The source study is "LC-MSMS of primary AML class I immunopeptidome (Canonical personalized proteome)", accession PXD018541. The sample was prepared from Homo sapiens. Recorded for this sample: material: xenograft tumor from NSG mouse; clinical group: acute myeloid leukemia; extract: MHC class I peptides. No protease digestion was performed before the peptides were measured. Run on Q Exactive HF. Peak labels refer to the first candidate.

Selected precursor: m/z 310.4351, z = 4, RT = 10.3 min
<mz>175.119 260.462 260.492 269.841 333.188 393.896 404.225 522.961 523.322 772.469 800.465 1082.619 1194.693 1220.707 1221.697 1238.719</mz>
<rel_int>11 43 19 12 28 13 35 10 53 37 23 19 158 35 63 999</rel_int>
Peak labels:
m/z 175.119: y1
m/z 333.188: y3
m/z 404.225: y4
m/z 523.322: b4-NH3
m/z 1082.619: y10
m/z 1238.719: p
Peptide call: RRARPPTAGTR (probable)
Chemical formula: C50H91N23O14
Precursor error: -0.2 ppm
Explained intensity: 73%
Species: Homo sapiens
Measured neutral mass: 1237.711 Da